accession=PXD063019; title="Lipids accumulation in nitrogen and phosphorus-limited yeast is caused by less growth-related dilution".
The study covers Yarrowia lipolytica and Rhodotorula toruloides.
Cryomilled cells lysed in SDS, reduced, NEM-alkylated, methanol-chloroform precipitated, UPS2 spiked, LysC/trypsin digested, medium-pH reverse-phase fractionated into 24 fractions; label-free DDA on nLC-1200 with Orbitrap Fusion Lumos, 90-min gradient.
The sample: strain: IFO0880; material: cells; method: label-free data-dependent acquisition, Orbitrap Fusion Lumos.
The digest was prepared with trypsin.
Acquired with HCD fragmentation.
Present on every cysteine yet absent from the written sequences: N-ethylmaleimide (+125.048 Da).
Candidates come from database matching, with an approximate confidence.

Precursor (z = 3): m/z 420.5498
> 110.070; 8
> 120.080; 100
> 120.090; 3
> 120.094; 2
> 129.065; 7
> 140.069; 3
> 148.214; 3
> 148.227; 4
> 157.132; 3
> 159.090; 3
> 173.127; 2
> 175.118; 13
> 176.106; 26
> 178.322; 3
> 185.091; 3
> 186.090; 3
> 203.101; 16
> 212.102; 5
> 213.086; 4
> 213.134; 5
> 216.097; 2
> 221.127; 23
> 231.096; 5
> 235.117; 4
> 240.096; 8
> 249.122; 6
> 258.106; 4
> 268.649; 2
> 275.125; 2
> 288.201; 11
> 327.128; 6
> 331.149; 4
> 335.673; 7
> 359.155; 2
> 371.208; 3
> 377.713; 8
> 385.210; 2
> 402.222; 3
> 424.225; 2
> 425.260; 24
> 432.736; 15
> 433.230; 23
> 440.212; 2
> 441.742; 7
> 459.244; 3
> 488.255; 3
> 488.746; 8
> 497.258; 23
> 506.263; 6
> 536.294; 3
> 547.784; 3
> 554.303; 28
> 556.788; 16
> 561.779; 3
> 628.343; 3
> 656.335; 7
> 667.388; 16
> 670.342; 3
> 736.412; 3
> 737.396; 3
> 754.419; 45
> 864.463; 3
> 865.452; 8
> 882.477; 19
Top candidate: FTEQSLEHLR
Confidence: confident, 99%
Mods: none; Molecular formula: C55H86N16O18; Intensity explained: 77%; Bonds covered: 9 of 9; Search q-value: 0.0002
Matched peaks: H immonium = 110.070, F immonium = 120.080, y1 = 175.118, TE-CO internal = 203.101, TE-H2O internal = 213.086, y3²⁺ = 213.134, QS internal = 216.097, a2 = 221.127, TE internal = 231.096, EQ-H2O internal = 240.096, b2 = 249.122, EQ internal = 258.106, y4-H2O²⁺ = 268.649, y2 = 288.201, TEQ internal = 359.155, y6²⁺ = 377.713, y3 = 425.260, y7-H2O²⁺ = 432.736, y7-NH3²⁺ = 433.230, y7²⁺ = 441.742, y8-H2O²⁺ = 497.258, y8²⁺ = 506.263, y4-H2O = 536.294, y9-H2O²⁺ = 547.784, y4 = 554.303, y9²⁺ = 556.788, y5 = 667.388, y6-H2O = 736.412, y6-NH3 = 737.396, y6 = 754.419, y7-H2O = 864.463, y7-NH3 = 865.452, y7 = 882.477